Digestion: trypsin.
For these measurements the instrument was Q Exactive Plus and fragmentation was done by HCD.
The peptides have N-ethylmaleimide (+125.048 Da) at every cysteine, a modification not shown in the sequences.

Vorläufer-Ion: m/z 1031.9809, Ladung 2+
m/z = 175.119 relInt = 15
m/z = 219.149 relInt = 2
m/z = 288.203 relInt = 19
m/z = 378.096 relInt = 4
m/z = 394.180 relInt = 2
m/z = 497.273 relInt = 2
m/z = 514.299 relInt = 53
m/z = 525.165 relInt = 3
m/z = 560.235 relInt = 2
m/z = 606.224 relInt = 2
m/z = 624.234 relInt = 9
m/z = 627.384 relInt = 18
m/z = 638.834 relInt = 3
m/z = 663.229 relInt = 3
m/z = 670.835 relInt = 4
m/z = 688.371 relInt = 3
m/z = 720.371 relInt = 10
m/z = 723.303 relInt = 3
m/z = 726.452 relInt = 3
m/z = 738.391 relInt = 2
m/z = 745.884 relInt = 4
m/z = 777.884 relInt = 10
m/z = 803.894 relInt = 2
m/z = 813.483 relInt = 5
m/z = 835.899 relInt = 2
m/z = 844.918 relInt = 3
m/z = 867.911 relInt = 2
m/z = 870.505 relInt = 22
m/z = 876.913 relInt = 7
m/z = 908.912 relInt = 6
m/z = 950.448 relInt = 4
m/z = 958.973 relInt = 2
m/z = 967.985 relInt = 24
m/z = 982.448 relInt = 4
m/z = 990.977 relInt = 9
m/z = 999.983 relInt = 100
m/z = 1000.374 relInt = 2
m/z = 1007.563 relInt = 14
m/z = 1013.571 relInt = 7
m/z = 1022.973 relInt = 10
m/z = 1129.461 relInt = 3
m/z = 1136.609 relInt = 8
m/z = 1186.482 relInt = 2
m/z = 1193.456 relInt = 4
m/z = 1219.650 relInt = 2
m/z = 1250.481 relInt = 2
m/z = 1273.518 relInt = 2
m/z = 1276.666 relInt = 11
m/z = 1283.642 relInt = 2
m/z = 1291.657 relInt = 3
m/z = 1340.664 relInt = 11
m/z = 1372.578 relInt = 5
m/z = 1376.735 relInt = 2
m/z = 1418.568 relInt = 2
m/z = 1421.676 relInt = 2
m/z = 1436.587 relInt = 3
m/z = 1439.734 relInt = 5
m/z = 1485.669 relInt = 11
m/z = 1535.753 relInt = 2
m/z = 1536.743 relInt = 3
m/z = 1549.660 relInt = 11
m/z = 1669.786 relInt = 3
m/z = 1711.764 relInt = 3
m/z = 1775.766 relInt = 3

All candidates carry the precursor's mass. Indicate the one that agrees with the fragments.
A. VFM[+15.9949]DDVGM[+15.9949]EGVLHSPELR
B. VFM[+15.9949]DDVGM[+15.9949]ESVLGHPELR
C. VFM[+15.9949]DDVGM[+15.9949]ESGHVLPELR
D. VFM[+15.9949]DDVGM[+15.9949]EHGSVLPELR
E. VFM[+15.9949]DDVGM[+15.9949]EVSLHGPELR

D, which is VFM[+15.9949]DDVGM[+15.9949]EHGSVLPELR.

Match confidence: confident
Peak assignments:
m/z 175.119: y1
m/z 219.149: a2
m/z 288.203: y2
m/z 378.096: M[+15.9949]DD internal
m/z 394.180: b3
m/z 497.273: y4-NH3
m/z 514.299: y4
m/z 525.165: FM[+15.9949]DD internal
m/z 560.235: b5-CH4SO
m/z 606.224: b5-H2O
m/z 624.234: b5
m/z 627.384: y5
m/z 638.834: y12-CH4SO++
m/z 670.835: y12++
m/z 688.371: y13-CH4SO++
m/z 720.371: y13++
m/z 723.303: b6
m/z 726.452: y6
m/z 745.884: y14-CH4SO++
m/z 777.884: y14++
m/z 813.483: y7
m/z 870.505: y8
m/z 876.913: y16-CH4SO++
m/z 908.912: y16++
m/z 950.448: y17-CH4SO++
m/z 982.448: y17++
m/z 999.983: precursor-CH4SO++
m/z 1007.563: y9
m/z 1022.973: precursor-H2O++
m/z 1129.461: b10-CH4SO
m/z 1136.609: y10
m/z 1186.482: b11-CH4SO
m/z 1193.456: b10
m/z 1219.650: y11-CH4SO
m/z 1250.481: b11
m/z 1273.518: b12-CH4SO
m/z 1276.666: y12-CH4SO
m/z 1283.642: y11
m/z 1340.664: y12
m/z 1372.578: b13-CH4SO
m/z 1418.568: b13-H2O
m/z 1436.587: b13
m/z 1439.734: y13
m/z 1485.669: b14-CH4SO
m/z 1536.743: y14-H2O
m/z 1549.660: b14
m/z 1669.786: y15
m/z 1711.764: b16-CH4SO
m/z 1775.766: b16